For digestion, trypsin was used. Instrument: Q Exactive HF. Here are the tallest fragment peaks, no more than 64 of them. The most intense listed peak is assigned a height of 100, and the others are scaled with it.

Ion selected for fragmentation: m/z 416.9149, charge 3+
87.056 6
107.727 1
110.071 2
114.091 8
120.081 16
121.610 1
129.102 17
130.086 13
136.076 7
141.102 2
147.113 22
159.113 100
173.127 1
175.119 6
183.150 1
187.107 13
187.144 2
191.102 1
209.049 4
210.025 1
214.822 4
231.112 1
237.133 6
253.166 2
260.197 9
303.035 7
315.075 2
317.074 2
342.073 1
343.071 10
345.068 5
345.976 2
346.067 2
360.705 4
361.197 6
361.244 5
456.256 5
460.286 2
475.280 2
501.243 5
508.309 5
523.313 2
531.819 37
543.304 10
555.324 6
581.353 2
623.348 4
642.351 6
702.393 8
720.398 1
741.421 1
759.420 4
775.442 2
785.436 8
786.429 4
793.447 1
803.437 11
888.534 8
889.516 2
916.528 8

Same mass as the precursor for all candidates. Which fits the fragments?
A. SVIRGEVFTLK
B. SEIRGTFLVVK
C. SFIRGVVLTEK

A

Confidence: very high
Fragment annotation: imm(F) = 120.08, y1-H2O = 129.10, y1-NH3 = 130.09, y1 = 147.11, a2 = 159.11, b2 = 187.11, y2 = 260.20, y3 = 361.24, internal-IRGE = 456.26, y8++ = 475.28, y4 = 508.31, y9++ = 531.82, b10-NH3++ = 543.30, y10++ = 581.35, b6 = 642.35, b7 = 741.42, y7-H2O = 775.44, y7 = 793.45